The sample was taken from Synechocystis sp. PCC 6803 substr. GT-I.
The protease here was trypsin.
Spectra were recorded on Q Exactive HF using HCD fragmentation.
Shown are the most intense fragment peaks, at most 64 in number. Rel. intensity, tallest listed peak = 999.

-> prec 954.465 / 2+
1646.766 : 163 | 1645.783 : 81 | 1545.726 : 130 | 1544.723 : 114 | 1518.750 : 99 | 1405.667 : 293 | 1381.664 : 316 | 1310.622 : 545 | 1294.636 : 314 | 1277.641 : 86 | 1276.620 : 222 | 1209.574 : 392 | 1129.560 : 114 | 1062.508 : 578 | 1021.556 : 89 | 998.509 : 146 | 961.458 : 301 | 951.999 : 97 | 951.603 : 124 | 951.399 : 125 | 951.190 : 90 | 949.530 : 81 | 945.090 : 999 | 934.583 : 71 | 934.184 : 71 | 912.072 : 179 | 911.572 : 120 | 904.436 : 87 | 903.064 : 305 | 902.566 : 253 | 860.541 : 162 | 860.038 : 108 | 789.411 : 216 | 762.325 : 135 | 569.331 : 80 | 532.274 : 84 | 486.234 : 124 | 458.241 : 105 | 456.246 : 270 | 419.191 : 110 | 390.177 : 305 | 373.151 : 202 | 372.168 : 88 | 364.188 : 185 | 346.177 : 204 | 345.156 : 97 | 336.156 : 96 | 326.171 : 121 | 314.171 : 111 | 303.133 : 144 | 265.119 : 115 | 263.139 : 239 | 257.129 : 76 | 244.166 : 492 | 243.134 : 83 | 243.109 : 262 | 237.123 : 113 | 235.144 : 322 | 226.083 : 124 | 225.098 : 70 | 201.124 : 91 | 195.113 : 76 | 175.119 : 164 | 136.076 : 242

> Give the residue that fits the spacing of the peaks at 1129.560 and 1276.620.
Gap 147.060: phenylalanine (F), residue mass 147.068.

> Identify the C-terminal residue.
Lysine, K.

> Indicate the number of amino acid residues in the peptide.
The peptide is 16 residues long.

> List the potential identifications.
1) QNFIEFMDSLNLPDPK	near certain, 99%

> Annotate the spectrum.
244.166 is y2, 390.177 is b3, 1405.667 is y12, 456.246 is y4, 243.109 is b2, 1276.620 is y11, 373.151 is b3-NH3, 1646.766 is b14-H2O, 998.509 is y9, 486.234 is b4-NH3, 226.083 is b2-NH3, 326.171 is LPD internal, 1129.560 is y10, 1518.750 is y13, 372.168 is b3-H2O, 569.331 is y5, 225.098 is b2-H2O

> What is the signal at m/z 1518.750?
m/z: 1518.750 | Ion: y13 | Description: the last 13 residues (IEFMDSLNLPDPK), charge 1+

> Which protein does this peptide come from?
Slr1259 protein (slr1259, P73799), residues 198 to 213.

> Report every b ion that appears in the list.
b2 and b3.